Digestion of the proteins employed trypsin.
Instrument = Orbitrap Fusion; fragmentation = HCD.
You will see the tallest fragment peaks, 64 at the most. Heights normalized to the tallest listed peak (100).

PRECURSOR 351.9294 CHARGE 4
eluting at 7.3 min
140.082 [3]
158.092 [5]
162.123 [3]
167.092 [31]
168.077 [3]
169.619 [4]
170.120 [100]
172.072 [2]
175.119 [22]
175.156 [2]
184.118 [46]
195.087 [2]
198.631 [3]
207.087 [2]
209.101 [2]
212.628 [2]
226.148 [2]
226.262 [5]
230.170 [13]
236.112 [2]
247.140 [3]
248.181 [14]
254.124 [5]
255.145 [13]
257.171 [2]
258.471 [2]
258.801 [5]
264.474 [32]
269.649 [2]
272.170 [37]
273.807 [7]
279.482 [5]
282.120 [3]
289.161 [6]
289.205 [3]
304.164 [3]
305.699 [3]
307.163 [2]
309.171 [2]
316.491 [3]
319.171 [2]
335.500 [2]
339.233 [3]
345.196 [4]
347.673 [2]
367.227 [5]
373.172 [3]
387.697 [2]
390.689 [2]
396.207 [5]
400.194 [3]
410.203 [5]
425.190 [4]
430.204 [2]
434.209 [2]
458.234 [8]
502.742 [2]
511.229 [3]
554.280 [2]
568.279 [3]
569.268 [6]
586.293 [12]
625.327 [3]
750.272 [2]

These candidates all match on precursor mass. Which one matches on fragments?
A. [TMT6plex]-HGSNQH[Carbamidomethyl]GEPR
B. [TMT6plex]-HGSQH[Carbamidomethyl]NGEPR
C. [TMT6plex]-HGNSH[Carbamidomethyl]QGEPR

(C)
Count of matched b and y ions: 11 for A, 9 for B and 16 for C.

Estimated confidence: 90%
Fragment assignments: y1-NH3 at 158.092; internal GN at 172.072; y1 at 175.119; b1(2+) at 184.118; b2(2+) at 212.628; intact tag at 230.170; internal SH[Carbamidomethyl]-CO at 254.124; y2-NH3 at 255.145; b3(2+) at 269.649; y2 at 272.170; b5(3+) at 273.807; internal SH[Carbamidomethyl] at 282.120; b4-H2O(2+) at 304.164; b6(3+) at 316.491; b7(3+) at 335.500; a1 at 339.233; p-NH3(4+) at 347.673; b1 at 367.227; y6(2+) at 390.689; b5(2+) at 410.203; y7(2+) at 434.209; y4 at 458.234; b7(2+) at 502.742; y9-NH3(2+) at 511.229; y5-H2O at 568.279; y5-NH3 at 569.268; y5 at 586.293; b4 at 625.327